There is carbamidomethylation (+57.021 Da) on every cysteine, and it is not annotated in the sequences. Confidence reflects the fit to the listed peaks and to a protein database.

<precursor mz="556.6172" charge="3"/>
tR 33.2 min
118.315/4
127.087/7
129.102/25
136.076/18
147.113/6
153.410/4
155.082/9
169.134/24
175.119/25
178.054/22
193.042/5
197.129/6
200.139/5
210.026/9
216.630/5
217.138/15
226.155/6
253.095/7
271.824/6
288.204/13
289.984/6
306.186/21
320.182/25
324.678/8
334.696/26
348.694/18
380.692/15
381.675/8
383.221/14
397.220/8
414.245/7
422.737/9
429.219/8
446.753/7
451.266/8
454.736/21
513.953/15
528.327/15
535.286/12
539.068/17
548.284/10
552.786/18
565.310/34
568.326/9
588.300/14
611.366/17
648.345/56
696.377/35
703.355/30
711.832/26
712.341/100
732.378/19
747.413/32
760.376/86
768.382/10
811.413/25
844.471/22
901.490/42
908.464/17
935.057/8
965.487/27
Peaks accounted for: 175.119 is y1 +R, 288.204 is y2 +L, 451.266 is y3 +Y, 565.310 is y4 +N, 712.341 is y5 +M(+15.99), 811.413 is y6 +V, 908.464 is y7 +P, 454.736 is y7++, 965.487 is y8 +G, 703.355 is b7, 760.376 is b8 +G, 380.692 is b8++, 429.219 is b9++ +P, 548.284 is y4-NH3, 648.345 is y5-CH4SO, 747.413 is y6-CH4SO, 844.471 is y7-CH4SO, 422.737 is y7-CH4SO++, 901.490 is y8-CH4SO, 696.377 is b8-CH4SO, 732.378 is a8, 535.286 is p-CH4SO+++, 414.245 is int. LRGS, 136.076 is Imm-Y
Hits:
1. ALRGSAM(+15.99)GPVM(+15.99)NYLR | almost certain
PTMs: oxidation on M7 and oxidation on M11
Theoretical neutral mass: 1666.8283 Da
Explained intensity: 60%
Cleavages seen: 8 of 14
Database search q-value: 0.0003
Organism: Arabidopsis thaliana

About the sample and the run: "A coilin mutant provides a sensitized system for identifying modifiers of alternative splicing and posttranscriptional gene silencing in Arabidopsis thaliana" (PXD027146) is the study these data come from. The sample derives from Arabidopsis thaliana. Experimental condition: strain: Col-0; material: seedlings; time: 2 weeks old. The peptides result from digestion with trypsin. Peptides were fragmented with HCD and the spectra were recorded on Q Exactive.